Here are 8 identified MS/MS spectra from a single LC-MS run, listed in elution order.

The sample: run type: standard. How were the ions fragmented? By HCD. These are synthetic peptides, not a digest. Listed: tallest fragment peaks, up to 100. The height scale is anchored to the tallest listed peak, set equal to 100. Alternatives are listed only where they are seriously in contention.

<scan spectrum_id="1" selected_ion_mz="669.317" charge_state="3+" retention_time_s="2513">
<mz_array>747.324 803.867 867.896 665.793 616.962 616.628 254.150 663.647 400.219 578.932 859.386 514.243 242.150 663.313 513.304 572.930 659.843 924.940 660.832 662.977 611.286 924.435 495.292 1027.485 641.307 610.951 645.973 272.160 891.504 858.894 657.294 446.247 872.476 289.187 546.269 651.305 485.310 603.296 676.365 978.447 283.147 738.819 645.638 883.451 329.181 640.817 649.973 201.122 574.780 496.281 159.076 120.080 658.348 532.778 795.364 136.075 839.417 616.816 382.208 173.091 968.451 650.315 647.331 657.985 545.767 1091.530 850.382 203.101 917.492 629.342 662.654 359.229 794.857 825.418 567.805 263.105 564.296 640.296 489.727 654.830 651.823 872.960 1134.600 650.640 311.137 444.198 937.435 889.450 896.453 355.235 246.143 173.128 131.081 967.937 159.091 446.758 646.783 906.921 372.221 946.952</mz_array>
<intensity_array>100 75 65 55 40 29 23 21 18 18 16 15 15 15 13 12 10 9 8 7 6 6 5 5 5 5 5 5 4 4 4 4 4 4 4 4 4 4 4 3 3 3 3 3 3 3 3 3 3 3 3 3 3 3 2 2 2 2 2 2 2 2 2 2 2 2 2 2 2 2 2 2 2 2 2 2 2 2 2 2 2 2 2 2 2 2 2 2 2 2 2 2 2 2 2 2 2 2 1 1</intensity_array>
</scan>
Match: ASIQIYPWMQRMNSHSG, probability 0.90
Fragment annotation: 131.081: a2+; 136.075: immonium Y; 159.076: b2+; 159.091: immonium W; 173.128: internal-SI-CO; 201.122: internal-SI; 242.150: internal-IQ; 254.150: b3-H2O+; 272.160: b3+; 329.181: internal-SIQ; 355.235: internal-IQI; 372.221: a4+; 382.208: b4-H2O+; 400.219: b4+; 485.310: a5+; 495.292: b5-H2O+; 496.281: b5-NH3+; 513.304: b5+; 578.932: y14+++; 616.628: y15+++; 616.962: y15+++ M+1; 645.638: y16+++; 645.973: y16+++ M+1; 663.313: prec-H2O+++; 663.647: prec-NH3+++; 665.793: y11++; 676.365: b6+; 747.324: y12++; 794.857: y13-H2O++; 795.364: y13-H2O++ M+1; 803.867: y13++; 858.894: y14-H2O++; 859.386: y14-NH3++; 867.896: y14++; 924.435: y15++; 924.940: y15++ M+1

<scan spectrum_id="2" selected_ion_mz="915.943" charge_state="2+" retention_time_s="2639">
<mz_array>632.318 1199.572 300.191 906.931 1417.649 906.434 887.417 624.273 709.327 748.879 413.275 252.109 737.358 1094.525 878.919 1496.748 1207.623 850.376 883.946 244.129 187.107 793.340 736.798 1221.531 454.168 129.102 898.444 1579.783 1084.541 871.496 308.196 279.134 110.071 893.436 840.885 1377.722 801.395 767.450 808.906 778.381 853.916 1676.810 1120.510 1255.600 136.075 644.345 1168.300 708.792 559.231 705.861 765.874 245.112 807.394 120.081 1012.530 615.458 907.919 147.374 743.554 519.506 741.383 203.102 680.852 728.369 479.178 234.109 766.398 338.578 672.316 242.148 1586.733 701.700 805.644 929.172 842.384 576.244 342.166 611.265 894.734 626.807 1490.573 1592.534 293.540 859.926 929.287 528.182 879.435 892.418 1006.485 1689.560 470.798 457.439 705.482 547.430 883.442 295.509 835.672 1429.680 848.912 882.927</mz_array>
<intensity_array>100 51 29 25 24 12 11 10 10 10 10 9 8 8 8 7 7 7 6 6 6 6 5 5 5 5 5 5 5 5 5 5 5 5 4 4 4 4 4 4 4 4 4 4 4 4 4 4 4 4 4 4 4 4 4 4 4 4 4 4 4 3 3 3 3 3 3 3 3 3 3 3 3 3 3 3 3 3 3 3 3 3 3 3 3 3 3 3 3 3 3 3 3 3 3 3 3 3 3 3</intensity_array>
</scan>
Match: HNSDGIITFVDPRC(cam)IS, probability 0.90
Fragment annotation: 110.071: immonium H; 120.081: immonium F; 252.109: b2+; 454.168: b4+; 624.273: b6+; 632.318: y5+; 680.852: y12-NH3++; 737.358: b7+; 906.931: prec-H2O++; 1084.541: b10+; 1094.525: y9+; 1199.572: b11+; 1207.623: y10+; 1377.722: y12+; 1579.783: y14+

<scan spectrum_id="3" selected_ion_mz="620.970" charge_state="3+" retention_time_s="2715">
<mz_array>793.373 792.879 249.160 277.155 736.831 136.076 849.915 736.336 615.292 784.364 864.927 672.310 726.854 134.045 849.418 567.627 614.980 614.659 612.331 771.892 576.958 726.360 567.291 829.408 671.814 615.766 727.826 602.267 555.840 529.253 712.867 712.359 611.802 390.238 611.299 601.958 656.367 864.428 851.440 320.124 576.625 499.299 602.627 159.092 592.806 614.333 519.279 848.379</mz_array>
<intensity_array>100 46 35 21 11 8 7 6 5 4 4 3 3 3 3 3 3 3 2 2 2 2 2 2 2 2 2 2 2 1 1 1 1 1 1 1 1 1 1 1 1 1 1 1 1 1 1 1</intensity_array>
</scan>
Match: YIIELNHMIKDNGWD, probability 0.90
Fragment annotation: 134.045: y1+; 136.076: immonium Y; 159.092: immonium W; 249.160: a2+; 277.155: b2+; 320.124: y2+; 390.238: b3+; 519.279: b4+; 615.292: prec-NH3+++; 671.814: y11++; 727.826: y12-NH3++; 736.336: y12++; 784.364: y13-NH3++; 792.879: y13++; 849.418: y14++; 849.915: y14++ M+1; 864.428: b14++

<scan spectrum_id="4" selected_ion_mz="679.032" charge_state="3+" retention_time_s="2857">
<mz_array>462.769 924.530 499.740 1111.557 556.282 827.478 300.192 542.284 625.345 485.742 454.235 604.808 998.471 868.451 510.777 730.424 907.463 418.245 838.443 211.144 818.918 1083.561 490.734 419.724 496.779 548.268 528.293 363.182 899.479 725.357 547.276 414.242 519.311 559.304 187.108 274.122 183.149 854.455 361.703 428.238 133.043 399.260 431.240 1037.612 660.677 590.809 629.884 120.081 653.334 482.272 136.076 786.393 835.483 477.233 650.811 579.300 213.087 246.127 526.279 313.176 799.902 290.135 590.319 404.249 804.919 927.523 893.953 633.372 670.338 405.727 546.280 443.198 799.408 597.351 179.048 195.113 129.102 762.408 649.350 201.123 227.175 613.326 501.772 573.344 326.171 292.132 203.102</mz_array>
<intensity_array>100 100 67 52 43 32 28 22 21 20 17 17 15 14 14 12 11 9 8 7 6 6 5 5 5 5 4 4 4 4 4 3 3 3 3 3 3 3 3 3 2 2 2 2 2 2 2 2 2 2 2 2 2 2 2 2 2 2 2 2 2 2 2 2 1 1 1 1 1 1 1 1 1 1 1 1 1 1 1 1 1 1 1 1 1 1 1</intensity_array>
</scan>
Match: PDLRQDLC(cam)LPPPPHVPLA, probability 0.99
Fragment annotation: 133.043: immonium C(cam); 183.149: internal-LP-CO; 195.113: internal-PP; 211.144: internal-LP; 213.087: b2+; 246.127: internal-LC(cam)-CO; 274.122: internal-LC(cam); 300.192: y3+; 326.171: b3+; 363.182: b6++; 399.260: y4+; 414.242: y8++; 419.724: b7++; 431.240: internal-PPHV; 462.769: y9++; 482.272: b4+; 490.734: b8-H2O++; 499.740: b8++; 519.311: y10++; 526.279: internal-PPPPH; 528.293: internal-PPPHV; 547.276: b9-H2O++; 556.282: b9++; 604.808: b10++; 625.345: internal-PPPPHV; 633.372: y6+; 653.334: b11++; 725.357: b6+; 730.424: y7+; 818.918: b14++; 827.478: y8+; 838.443: b7+; 868.451: b15++; 924.530: y9+; 998.471: b8+; 1037.612: y10+; 1083.561: a9+; 1111.557: b9+

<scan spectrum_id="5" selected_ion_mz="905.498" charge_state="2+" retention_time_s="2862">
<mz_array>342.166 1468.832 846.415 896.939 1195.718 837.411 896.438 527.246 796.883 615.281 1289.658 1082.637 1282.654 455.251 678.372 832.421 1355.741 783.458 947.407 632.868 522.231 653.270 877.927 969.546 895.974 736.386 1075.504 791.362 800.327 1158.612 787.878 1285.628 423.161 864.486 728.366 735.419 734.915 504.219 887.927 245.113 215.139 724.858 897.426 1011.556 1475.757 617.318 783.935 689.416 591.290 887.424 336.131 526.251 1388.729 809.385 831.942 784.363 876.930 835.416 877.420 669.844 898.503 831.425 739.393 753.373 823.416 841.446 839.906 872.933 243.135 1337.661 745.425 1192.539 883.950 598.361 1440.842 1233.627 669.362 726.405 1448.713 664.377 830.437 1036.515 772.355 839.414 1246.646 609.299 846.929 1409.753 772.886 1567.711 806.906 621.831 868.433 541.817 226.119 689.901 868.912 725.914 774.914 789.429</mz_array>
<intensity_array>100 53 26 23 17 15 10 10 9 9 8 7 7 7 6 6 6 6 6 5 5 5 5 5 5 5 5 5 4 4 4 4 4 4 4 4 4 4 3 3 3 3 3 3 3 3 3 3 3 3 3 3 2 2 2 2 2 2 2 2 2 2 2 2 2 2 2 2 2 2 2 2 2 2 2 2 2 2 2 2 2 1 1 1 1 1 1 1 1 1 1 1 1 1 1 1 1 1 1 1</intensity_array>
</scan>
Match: SVTLNQRVALIC(cam)LPPE, probability 0.99
Fragment annotation: 215.139: internal-TL; 245.113: y2+; 342.166: y3+; 455.251: y4+; 541.817: b10++; 598.361: b11++; 615.281: y5+; 669.362: b12-H2O++; 678.372: b12++; 725.914: b13-H2O++; 726.405: b13-NH3++; 728.366: y6+; 734.915: b13++; 735.419: b13++ M+1; 841.446: y7+; 898.503: b8+; 969.546: b9+; 1011.556: y9+; 1082.637: b10+; 1195.718: b11+; 1355.741: b12+; 1409.753: y12+; 1440.842: a13+; 1468.832: b13+

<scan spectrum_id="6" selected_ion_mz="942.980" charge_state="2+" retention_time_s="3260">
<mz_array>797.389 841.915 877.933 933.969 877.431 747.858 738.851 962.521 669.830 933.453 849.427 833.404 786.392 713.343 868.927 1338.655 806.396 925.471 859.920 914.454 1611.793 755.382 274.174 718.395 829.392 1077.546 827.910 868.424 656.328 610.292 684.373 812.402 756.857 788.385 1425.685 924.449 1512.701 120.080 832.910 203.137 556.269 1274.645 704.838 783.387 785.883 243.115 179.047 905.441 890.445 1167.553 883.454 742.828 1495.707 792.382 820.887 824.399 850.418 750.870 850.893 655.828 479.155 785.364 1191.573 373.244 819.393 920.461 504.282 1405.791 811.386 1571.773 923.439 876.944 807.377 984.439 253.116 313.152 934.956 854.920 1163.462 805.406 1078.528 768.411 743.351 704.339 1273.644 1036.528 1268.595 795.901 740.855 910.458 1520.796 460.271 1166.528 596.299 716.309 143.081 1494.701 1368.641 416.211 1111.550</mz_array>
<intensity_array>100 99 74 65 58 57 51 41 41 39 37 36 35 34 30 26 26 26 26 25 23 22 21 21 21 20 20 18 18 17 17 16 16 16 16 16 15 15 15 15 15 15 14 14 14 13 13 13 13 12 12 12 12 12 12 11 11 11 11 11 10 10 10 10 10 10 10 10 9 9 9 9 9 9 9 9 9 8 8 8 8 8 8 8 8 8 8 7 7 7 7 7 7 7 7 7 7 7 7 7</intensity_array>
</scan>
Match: ALYRDVMLDNFSSVAAL, probability 0.99
Fragment annotation: 120.080: immonium F; 143.081: internal-AA; 203.137: y2+; 274.174: y3+; 373.244: y4+; 460.271: y5+; 596.299: b10++; 669.830: b11++; 704.339: b12-H2O++; 704.838: b12-NH3++; 713.343: b12++; 718.395: b6+; 747.858: b13-H2O++; 756.857: b13++; 797.389: b14-H2O++; 806.396: b14++; 832.910: b15-H2O++; 833.404: b15-NH3++; 841.915: b15++; 849.427: b7+; 868.424: b16-H2O++; 868.927: b16-NH3++; 877.431: b16++; 877.933: b16++ M+1; 905.441: y9-H2O+; 923.439: y9+; 933.969: prec-H2O++; 962.521: b8+; 1036.528: y10+; 1077.546: b9+; 1167.553: y11+; 1191.573: b10+; 1338.655: b11+; 1425.685: b12+; 1494.701: b13-H2O+; 1495.707: b13-NH3+; 1512.701: b13+; 1611.793: b14+

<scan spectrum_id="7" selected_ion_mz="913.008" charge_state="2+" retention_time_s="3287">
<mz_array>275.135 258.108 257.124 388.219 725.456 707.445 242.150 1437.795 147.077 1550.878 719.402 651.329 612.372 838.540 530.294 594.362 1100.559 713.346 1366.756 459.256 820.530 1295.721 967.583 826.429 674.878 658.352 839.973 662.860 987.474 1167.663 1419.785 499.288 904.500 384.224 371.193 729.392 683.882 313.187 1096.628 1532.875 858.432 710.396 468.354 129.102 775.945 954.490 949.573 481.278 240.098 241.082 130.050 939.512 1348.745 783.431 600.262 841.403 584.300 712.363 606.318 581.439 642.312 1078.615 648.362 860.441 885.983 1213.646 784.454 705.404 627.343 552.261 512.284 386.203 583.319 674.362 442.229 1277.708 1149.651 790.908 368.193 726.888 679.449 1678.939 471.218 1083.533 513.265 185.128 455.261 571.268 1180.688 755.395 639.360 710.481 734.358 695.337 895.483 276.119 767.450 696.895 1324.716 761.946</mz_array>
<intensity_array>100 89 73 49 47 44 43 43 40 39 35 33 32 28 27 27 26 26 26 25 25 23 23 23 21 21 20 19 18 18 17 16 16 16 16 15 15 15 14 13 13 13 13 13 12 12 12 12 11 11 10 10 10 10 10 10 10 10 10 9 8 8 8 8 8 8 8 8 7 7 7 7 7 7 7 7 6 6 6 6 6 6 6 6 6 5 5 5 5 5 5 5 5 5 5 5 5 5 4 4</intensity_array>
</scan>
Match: EQKLLILEEAQAALQQ, probability 0.99
Fragment annotation: 130.050: y1-NH3+; 147.077: y1+; 185.128: internal-AL; 240.098: b2-H2O+; 241.082: b2-NH3+; 242.150: internal-LQ; 257.124: y2-H2O+; 258.108: b2+; 275.135: y2+; 313.187: internal-ALQ; 368.193: b3-H2O+; 371.193: y3-NH3+; 384.224: internal-QAAL; 386.203: b3+; 388.219: y3+; 442.229: y4-NH3+; 459.256: y4+; 468.354: internal-KLLI; 481.278: b4-H2O+; 499.288: b4+; 513.265: y5-NH3+; 530.294: y5+; 594.362: b5-H2O+; 612.372: b5+; 639.360: b11-H2O++; 648.362: b11++; 658.352: y6+; 674.878: b12-H2O++; 683.882: b12++; 707.445: b6-H2O+; 710.396: b13-H2O++; 712.363: y7-NH3+; 719.402: b13++; 725.456: b6+; 729.392: y7+; 775.945: b14++; 784.454: y14++; 820.530: b7-H2O+; 838.540: b7+; 839.973: b15++; 841.403: y8-NH3+; 858.432: y8+; 904.500: prec-NH3++; 949.573: b8-H2O+; 967.583: b8+; 987.474: y9+; 1078.615: b9-H2O+; 1083.533: y10-NH3+; 1096.628: b9+; 1100.559: y10+; 1149.651: b10-H2O+; 1167.663: b10+; 1213.646: y11+; 1277.708: b11-H2O+; 1295.721: b11+; 1348.745: b12-H2O+; 1366.756: b12+; 1419.785: b13-H2O+; 1437.795: b13+; 1532.875: b14-H2O+; 1550.878: b14+; 1678.939: b15+

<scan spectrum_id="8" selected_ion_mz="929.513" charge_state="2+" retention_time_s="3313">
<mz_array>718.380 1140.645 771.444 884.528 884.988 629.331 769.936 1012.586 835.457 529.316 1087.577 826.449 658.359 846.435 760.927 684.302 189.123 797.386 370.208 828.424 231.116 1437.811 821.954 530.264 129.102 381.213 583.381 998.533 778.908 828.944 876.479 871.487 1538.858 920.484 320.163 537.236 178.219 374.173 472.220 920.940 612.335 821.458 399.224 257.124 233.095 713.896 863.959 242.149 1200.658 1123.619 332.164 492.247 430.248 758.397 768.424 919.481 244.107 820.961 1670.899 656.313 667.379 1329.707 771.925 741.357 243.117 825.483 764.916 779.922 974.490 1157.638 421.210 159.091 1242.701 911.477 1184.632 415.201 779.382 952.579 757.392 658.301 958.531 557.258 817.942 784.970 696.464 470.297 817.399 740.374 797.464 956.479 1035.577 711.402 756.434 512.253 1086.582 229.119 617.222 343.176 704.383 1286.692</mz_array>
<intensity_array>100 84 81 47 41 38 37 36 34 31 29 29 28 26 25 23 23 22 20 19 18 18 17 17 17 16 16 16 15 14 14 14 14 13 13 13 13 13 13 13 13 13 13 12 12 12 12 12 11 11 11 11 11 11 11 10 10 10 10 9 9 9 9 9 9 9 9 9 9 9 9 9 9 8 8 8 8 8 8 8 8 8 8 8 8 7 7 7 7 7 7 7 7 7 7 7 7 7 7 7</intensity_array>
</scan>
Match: GMKLVEILQQPSLTMVA, probability 0.99
Fragment annotation: 189.123: y2+; 229.119: internal-VE; 231.116: internal-MV; 233.095: internal-TM; 242.149: internal-LQ; 257.124: internal-QQ; 320.163: y3+; 332.164: internal-TMV; 370.208: internal-LQQ; 399.224: internal-PSLT; 421.210: y4+; 430.248: b4+; 470.297: internal-KLVE; 529.316: b5+; 530.264: internal-PSLTM; 629.331: internal-PSLTMV; 658.359: b6+; 718.380: y7+; 760.927: b14-H2O++; 769.936: b14++; 771.444: b7+; 826.449: b15-H2O++; 828.424: y8-H2O+; 835.457: b15++; 846.435: y8+; 876.479: b16-NH3++; 884.528: b8+; 884.988: b16++; 956.479: y9-H2O+; 974.490: y9+; 1012.586: b9+; 1087.577: y10+; 1123.619: b10-NH3+; 1140.645: b10+; 1200.658: y11+; 1329.707: y12+; 1437.811: b13+; 1538.858: b14+